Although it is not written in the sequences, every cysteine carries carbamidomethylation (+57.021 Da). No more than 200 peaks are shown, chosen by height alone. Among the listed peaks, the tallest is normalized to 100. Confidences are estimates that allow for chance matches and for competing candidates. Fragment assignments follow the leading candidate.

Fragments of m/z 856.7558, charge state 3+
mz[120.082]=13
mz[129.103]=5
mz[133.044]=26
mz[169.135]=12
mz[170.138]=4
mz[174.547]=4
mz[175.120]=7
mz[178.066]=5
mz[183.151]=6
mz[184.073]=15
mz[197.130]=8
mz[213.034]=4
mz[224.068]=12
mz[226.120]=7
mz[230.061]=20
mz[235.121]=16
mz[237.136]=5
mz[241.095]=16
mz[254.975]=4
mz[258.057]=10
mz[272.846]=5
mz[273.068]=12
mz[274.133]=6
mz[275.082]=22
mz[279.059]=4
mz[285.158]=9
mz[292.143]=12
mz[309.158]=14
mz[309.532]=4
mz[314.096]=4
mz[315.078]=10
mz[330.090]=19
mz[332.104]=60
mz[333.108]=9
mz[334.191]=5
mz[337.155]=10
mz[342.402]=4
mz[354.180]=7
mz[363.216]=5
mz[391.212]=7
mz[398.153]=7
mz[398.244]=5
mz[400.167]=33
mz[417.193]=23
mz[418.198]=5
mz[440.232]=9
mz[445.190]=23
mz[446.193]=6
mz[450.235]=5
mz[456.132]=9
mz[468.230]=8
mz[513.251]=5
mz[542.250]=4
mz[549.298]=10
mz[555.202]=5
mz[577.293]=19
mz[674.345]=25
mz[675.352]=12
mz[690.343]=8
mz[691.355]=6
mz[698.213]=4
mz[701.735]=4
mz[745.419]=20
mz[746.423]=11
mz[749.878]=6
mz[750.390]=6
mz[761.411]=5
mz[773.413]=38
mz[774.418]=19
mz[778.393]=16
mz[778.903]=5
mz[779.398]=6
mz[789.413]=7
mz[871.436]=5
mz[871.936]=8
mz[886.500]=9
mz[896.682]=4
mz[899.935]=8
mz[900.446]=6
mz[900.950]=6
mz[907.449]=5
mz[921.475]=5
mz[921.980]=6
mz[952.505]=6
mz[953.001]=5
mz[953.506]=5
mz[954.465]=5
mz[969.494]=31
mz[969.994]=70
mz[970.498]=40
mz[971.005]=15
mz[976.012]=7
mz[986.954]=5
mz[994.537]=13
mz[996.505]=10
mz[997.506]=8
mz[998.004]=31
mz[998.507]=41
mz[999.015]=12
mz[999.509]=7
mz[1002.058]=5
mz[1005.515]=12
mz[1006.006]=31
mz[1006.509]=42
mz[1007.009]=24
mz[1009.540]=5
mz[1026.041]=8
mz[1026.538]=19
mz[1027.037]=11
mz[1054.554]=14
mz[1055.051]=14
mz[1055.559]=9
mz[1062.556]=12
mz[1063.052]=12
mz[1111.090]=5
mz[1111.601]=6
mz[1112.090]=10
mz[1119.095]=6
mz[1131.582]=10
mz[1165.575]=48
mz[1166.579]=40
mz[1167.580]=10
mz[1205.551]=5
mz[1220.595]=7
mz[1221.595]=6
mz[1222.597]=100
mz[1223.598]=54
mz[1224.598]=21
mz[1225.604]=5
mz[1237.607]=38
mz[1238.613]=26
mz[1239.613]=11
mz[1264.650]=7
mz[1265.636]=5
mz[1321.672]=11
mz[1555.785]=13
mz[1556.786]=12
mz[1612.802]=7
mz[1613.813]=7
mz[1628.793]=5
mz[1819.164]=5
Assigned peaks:
y1 +R: 175.120
y6: 691.355
y9 +SAF: 996.505
y11 +PE: 1222.597
y12 +V: 1321.672
y14 +PH: 1555.785
y14(2+): 778.393
y15 +G: 1612.802
y18(2+) +PVW[Oxidation]: 1006.006
y19(2+) +L: 1062.556
y20(2+) +L: 1119.095
b2 +CN: 275.082
b3 +G: 332.104
b4 +L: 445.190
b2-17: 258.057
b3-18: 314.096
b3-17: 315.078
a1: 133.044
a4: 417.193
internal NGL: 285.158
internal GPH: 292.143
internal PHV: 334.191
internal GPHV: 391.212
internal NGLL: 398.244
internal PVW[Oxidation]GPH: 690.343
immonium F: 120.082
b3 isotope: 333.108
a4 isotope: 418.198
b4 isotope: 446.193
y9 isotope: 997.506
y18(2+) isotope: 1006.509
y18(2+) 2nd isotope: 1007.009
y19(2+) isotope: 1063.052
y11 isotope: 1223.598
y11 2nd isotope: 1224.598
y11 3rd isotope: 1225.604
y14 isotope: 1556.786
y15 isotope: 1613.813
ID: CNGLLPVW[Oxidation]GPHVPESAFATCLAR (confidence 45%) / CNGLLP[Oxidation]VWGPHVPESAFATCLAR (confidence 30%) / something unlisted (confidence 25%)
Observed mass: 2567.246 Da

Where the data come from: The protein sample was treated with trypsin for digestion. Acquired on Orbitrap Exploris 480 with HCD.